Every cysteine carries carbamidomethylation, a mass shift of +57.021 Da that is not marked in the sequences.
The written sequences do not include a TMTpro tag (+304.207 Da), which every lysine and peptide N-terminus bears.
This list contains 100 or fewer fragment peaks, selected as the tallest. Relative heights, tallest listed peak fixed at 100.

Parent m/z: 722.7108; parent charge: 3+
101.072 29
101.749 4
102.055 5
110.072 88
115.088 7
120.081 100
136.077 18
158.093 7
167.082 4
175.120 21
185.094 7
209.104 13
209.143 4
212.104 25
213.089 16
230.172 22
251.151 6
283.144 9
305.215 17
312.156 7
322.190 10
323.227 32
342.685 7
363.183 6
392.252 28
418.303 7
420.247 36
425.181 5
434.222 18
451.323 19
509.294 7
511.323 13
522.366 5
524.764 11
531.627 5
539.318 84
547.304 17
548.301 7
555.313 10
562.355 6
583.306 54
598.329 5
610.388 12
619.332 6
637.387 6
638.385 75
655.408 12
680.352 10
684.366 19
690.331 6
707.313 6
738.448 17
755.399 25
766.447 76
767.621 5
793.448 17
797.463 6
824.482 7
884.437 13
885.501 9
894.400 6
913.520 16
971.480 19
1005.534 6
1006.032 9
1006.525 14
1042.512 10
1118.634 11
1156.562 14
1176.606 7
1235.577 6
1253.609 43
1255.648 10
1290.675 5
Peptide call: SFVQFPNASEAHLAMGR
Est. probability: 0.99
Modified residues: only the fixed ones
Elemental formula: C90[13C]7H149N25[15N]2O27S
Bond coverage: 15 of 16
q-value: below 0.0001
Precursor neutral mass: 2165.111 Da
Fragment ions: 120.081: immonium F; 110.072: immonium H; 539.318: b2; 766.447: b4; 638.385: b3; 1253.609: y12; 101.072: immonium Q; 392.252: b1; 212.104: internal PN; 755.399: y7; 175.120: y1; 971.480: y9; 684.366: y6; 434.222: y4; 547.304: y5; 305.215: whole tag; 738.448: a4; 913.520: b5; 1156.562: y11; 209.104: y4-NH3 2+; 884.437: y8; 511.323: a2; 610.388: a3; 1042.512: y10; 322.190: internal AHL; 283.144: internal PNA; 342.685: y6 2+; 158.093: y1-NH3; 251.151: internal HL; 363.183: y3; 1235.577: y12-H2O; 102.055: immonium E; 425.181: internal SEAH

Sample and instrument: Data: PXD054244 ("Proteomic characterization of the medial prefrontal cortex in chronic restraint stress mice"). The analysed material came from Mus musculus. Sample conditions: material: medial prefrontal cortex. The protease here was trypsin. Acquisition instrument: Orbitrap Fusion Lumos.